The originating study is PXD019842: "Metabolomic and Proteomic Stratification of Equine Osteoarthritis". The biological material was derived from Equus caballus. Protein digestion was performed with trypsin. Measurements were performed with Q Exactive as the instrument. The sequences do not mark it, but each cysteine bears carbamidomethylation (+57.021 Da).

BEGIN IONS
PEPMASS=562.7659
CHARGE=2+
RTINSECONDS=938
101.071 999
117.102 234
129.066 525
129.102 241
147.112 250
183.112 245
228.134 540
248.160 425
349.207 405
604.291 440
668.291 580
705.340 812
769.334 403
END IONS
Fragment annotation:
147.11 → y1
248.16 → y2
349.21 → y3
668.29 → y6
769.33 → y7
129.07 → b2
228.13 → b3
129.10 → y1-H2O
604.29 → y6-CH4SO
705.34 → y7-CH4SO
101.07 → a2
Potential peptides: {"GAVQTGM[Oxidation]DTTK": "very strong, 99%"}
Chemical formula: C44H77N13O19S
Mass error: -0.6 ppm
Source protein: Perilipin-4 (PLIN4, A0A3Q2LFC7)
Taxon: Equus caballus
Order not fixed by the main ion series: G1-A2, G6-D8